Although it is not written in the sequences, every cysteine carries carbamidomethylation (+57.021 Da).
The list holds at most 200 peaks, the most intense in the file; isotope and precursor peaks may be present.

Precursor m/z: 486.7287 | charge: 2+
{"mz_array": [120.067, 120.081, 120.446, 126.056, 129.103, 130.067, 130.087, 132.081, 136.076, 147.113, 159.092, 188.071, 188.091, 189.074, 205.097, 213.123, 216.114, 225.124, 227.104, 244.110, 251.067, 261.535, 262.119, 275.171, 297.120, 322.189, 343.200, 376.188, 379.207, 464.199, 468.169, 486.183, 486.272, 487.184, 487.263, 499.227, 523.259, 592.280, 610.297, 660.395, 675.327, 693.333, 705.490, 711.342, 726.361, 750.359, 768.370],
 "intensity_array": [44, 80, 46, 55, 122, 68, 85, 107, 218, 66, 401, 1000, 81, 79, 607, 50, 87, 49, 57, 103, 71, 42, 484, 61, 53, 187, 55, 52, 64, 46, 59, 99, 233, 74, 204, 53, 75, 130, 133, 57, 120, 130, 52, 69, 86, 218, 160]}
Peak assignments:
205.10: y1 +W
262.12: y2 +G
322.19: b3 +IAH
379.21: b4 +G
523.26: b6 +SG
610.30: b7 +S
711.34: b8 +T
768.37: b9 +G
244.11: y2-H2O
592.28: b7-H2O
693.33: b8-H2O
750.36: b9-H2O
159.09: imm. W
Proposed peptides:
- IAHGSGSTGW (prob. 0.99)
Modifications: none
Share of listed intensity explained: 43%
Bonds covered: 6 of 9
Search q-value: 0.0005
Neutral mass: 971.443 Da
Residues the ladder does not order: I1-H3, S5-G6

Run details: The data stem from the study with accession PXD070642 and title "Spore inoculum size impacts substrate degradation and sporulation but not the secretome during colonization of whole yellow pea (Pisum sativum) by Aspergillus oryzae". Species in the dataset: Lathyrus oleraceus and Aspergillus oryzae RIB40. Protein cleavage by trypsin. Instrument used: Orbitrap Exploris 480.